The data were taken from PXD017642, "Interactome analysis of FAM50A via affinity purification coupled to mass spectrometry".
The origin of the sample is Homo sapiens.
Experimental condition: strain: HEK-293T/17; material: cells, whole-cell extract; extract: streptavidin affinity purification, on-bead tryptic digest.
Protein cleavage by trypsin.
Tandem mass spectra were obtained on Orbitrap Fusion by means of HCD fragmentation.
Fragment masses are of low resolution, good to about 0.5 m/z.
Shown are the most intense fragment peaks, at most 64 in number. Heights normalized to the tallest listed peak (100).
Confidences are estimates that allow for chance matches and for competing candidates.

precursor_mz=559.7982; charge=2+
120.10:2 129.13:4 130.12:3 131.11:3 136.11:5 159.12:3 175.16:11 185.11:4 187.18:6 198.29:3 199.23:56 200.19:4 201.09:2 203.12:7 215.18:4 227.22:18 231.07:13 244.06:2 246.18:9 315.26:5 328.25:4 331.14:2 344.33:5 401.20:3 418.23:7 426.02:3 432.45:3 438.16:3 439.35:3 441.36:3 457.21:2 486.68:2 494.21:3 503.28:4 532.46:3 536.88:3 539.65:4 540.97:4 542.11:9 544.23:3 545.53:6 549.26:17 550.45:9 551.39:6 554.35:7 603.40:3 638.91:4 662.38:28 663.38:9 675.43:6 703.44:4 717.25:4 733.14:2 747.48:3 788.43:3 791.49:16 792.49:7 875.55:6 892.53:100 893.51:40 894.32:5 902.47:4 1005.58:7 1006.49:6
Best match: LITELMNER - 0.99
Calculated mass: 1117.5801 Da
Error: +1.5 ppm
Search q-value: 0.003
From protein: DNA endonuclease RBBP8 (RBBP8, Q99708)
Position in protein: 116-124
Measured neutral mass: 1117.582 Da
Order not shown by the fragments: N7-E8
Marked peaks:
120.10 2 ?
129.13 4 ?
130.12 3 ?
131.11 3 ?
136.11 5 ?
159.12 3 ?
175.16 11 y1
185.11 4 ?
187.18 6 ?
198.29 3 ?
199.23 56 a2
200.19 4 ?
201.09 2 ?
203.12 7 ?
215.18 4 ?
227.22 18 b2
231.07 13 ?
244.06 2 ?
246.18 9 ?
315.26 5 ?
328.25 4 b3
331.14 2 ?
344.33 5 ?
401.20 3 y3-NH3
418.23 7 y3
426.02 3 ?
432.45 3 ?
438.16 3 ?
439.35 3 b4-H2O
441.36 3 ?
457.21 2 b4
486.68 2 ?
494.21 3 ?
503.28 4 y8++
532.46 3 ?
536.88 3 ?
539.65 4 ?
540.97 4 ?
542.11 9 ?
544.23 3 ?
545.53 6 ?
549.26 17 y4
550.45 9 ?
551.39 6 ?
554.35 7 ?
603.40 3 ?
638.91 4 ?
662.38 28 y5
663.38 9 y5 isotope
675.43 6 ?
703.44 4 ?
717.25 4 ?
733.14 2 ?
747.48 3 ?
788.43 3 ?
791.49 16 y6
792.49 7 y6 isotope
875.55 6 ?
892.53 100 y7
893.51 40 y7 isotope
894.32 5 ?
902.47 4 ?
1005.58 7 y8
1006.49 6 y8 isotope